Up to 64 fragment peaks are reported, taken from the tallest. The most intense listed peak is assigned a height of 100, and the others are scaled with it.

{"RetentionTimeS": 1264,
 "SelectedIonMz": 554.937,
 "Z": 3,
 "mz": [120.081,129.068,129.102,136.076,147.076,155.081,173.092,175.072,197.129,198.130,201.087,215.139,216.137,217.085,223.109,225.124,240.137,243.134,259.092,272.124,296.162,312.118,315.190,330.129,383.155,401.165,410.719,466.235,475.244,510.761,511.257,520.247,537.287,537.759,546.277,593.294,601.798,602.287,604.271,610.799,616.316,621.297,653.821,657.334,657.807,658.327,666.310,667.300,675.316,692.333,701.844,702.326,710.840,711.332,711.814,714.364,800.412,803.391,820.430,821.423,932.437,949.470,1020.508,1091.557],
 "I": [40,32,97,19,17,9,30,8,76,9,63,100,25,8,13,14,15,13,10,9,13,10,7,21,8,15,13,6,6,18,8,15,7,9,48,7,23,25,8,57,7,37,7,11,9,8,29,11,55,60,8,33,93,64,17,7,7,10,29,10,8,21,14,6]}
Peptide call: EIAEEAAEKATSRGSN
Confidence: 0.99
Protein's organism: Homo sapiens
Peak assignments:
| m/z | ion |
|---|---|
| 155.081 | internal-AT-H2O |
| 173.092 | internal-AT |
| 201.087 | internal-AE |
| 215.139 | a2+ |
| 225.124 | b2-H2O+ |
| 243.134 | b2+ |
| 259.092 | internal-EE |
| 272.124 | internal-EAA |
| 296.162 | b3-H2O+ |
| 312.118 | internal-AEE-H2O |
| 330.129 | internal-AEE |
| 401.165 | internal-AEEA |
| 410.719 | y8++ |
| 466.235 | y9-H2O++ |
| 475.244 | y9++ |
| 510.761 | y10++ |
| 520.247 | y5+ |
| 537.759 | y11-NH3++ |
| 546.277 | y11++ |
| 601.798 | y12-H2O++ |
| 602.287 | y12-NH3++ |
| 604.271 | y6-NH3+ |
| 610.799 | y12++ |
| 621.297 | y6+ |
| 666.310 | y13-H2O++ |
| 675.316 | y13++ |
| 692.333 | y7+ |
| 701.844 | y14-H2O++ |
| 702.326 | y14-NH3++ |
| 710.840 | y14++ |
| 820.430 | y8+ |
| 932.437 | y9-NH3+ |
| 949.470 | y9+ |
| 1020.508 | y10+ |
| 1091.557 | y11+ |

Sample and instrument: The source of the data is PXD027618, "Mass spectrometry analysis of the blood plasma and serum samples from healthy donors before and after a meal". The sample originates from Homo sapiens. Recorded for this sample: material: blood serum; clinical group: healthy; extract: endogenous peptides (below 10 kDa ultrafiltrate, C18 desalted). Digestion: none; peptides measured without protease treatment. Instrument for these spectra: Q Exactive HF.